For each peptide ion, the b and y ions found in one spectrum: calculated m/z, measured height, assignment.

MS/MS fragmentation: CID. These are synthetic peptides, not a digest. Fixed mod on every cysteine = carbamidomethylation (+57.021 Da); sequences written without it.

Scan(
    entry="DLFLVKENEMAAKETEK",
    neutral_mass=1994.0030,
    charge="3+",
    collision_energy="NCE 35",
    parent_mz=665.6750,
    peaks=[(229.118, 14, "b2"), (276.155, 3, "y2"), (353.193, 6, "y6 2+"), (376.187, 27, "b3"), (377.203, 17, "y3"), (388.711, 9, "y7 2+"), (423.242, 2, "b7 2+"), (454.231, 36, "y8 2+"), (480.263, 3, "b8 2+"), (489.271, 22, "b4"), (506.246, 9, "y4"), (518.753, 3, "y9 2+"), (575.774, 13, "y10 2+"), (588.339, 16, "b5"), (634.341, 22, "y5"), (640.295, 26, "y11 2+"), (681.342, 2, "b12 2+"), (704.343, 58, "y12 2+"), (705.378, 37, "y6"), (716.434, 2, "b6"), (745.390, 11, "b13 2+"), (753.877, 90, "y13 2+"), (776.415, 27, "y7"), (809.911, 4, "b14 2+"), (810.419, 100, "y14 2+"), (845.477, 6, "b7"), (860.435, 10, "b15 2+"), (883.953, 98, "y15 2+"), (907.455, 9, "y8"), (924.956, 14, "b16 2+"), (940.495, 1, "y16 2+"), (959.520, 3, "b8"), (1036.498, 3, "y9"), (1088.562, 28, "b9"), (1150.541, 1, "y10"), (1219.603, 2, "b10"), (1279.583, 3, "y11"), (1290.640, 1, "b11"), (1361.677, 3, "b12"), (1407.678, 1, "y12"), (1489.772, 1, "b13")]
)

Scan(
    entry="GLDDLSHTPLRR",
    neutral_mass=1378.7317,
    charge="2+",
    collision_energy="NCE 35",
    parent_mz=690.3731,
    peaks=[(286.140, 1, "b3"), (331.220, 1, "y2"), (390.235, 5, "y6 2+"), (401.167, 2, "b4"), (420.198, 1, "b8 2+"), (433.751, 6, "y7 2+"), (444.304, 1, "y3"), (468.725, 10, "b9 2+"), (490.293, 100, "y8 2+"), (514.251, 1, "b5"), (525.267, 12, "b10 2+"), (541.357, 8, "y4"), (547.807, 65, "y9 2+"), (601.283, 2, "b6"), (603.317, 3, "b11 2+"), (605.320, 7, "y10 2+"), (642.405, 7, "y5"), (661.862, 8, "y11 2+"), (738.342, 3, "b7"), (779.464, 2, "y6"), (839.389, 8, "b8"), (866.495, 1, "y7"), (936.442, 1, "b9"), (979.580, 1, "y8"), (1049.526, 1, "b10"), (1094.607, 1, "y9"), (1205.627, 14, "b11"), (1209.633, 1, "y10")]
)

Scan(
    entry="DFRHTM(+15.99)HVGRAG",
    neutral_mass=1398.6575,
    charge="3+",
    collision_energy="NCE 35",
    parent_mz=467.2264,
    peaks=[(147.076, 1, "y2"), (152.092, 1, "y3 2+"), (210.106, 2, "b3 2+"), (230.137, 2, "y5 2+"), (263.103, 2, "b2"), (298.667, 42, "y6 2+"), (303.178, 4, "y3"), (329.159, 11, "b5 2+"), (360.199, 69, "y4"), (372.185, 10, "y7 2+"), (402.677, 31, "b6 2+"), (419.204, 30, "b3"), (422.708, 100, "y8 2+"), (459.267, 63, "y5"), (471.206, 11, "b7 2+"), (491.238, 12, "y9 2+"), (520.740, 29, "b8 2+"), (549.251, 12, "b9 2+"), (556.263, 24, "b4"), (569.288, 17, "y10 2+"), (596.326, 48, "y6"), (627.301, 9, "b10 2+"), (642.823, 8, "y11 2+"), (657.310, 6, "b5"), (662.820, 11, "b11 2+"), (743.362, 2, "y7"), (804.346, 9, "b6"), (844.409, 1, "y8"), (941.405, 1, "b7"), (981.468, 1, "y9")]
)

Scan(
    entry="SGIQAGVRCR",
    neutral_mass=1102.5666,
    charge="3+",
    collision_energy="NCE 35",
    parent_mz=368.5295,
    peaks=[(145.061, 7, "b2"), (168.078, 1, "y2 2+"), (175.119, 1, "y1"), (246.129, 1, "y3 2+"), (258.145, 10, "b3"), (295.663, 1, "y4 2+"), (324.174, 6, "y5 2+"), (335.150, 1, "y2"), (359.693, 19, "y6 2+"), (386.203, 2, "b4"), (423.722, 100, "y7 2+"), (457.241, 2, "b5"), (465.235, 1, "b9 2+"), (480.264, 56, "y8 2+"), (508.775, 31, "y9 2+"), (514.262, 1, "b6"), (613.330, 1, "b7")]
)

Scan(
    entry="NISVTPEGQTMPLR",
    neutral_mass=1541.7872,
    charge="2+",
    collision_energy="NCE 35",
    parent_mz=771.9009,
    peaks=[(228.134, 4, "b2"), (288.203, 3, "y2"), (315.166, 2, "b3"), (385.256, 19, "y3"), (414.235, 2, "b4"), (466.237, 1, "y8 2+"), (515.282, 27, "b5"), (516.296, 9, "y4"), (565.287, 7, "y10 2+"), (612.335, 1, "b6"), (614.821, 2, "y11 2+"), (617.344, 7, "y5"), (658.337, 33, "y12 2+"), (714.879, 3, "y13 2+"), (741.378, 6, "b7"), (745.403, 8, "y6"), (798.399, 2, "b8"), (802.424, 4, "y7"), (926.458, 4, "b9"), (931.467, 2, "y8"), (1027.505, 4, "b10"), (1028.519, 100, "y9"), (1129.567, 59, "y10"), (1158.546, 14, "b11"), (1228.635, 10, "y11"), (1255.599, 1, "b12"), (1315.667, 23, "y12"), (1368.683, 2, "b13"), (1428.752, 1, "y13")]
)

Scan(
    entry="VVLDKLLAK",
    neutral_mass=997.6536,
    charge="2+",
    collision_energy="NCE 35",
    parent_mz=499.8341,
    peaks=[(147.113, 2, "y1"), (199.144, 24, "b2"), (218.150, 5, "y2"), (222.663, 1, "y4 2+"), (278.179, 1, "b5 2+"), (286.710, 1, "y5 2+"), (312.228, 3, "b3"), (331.234, 4, "y3"), (344.224, 1, "y6 2+"), (391.263, 1, "b7 2+"), (400.766, 80, "y7 2+"), (427.255, 5, "b4"), (444.318, 7, "y4"), (450.300, 45, "y8 2+"), (555.350, 2, "b5"), (572.413, 17, "y5"), (668.434, 3, "b6"), (687.440, 31, "y6"), (781.518, 7, "b7"), (800.524, 100, "y7"), (852.555, 9, "b8"), (899.592, 4, "y8")]
)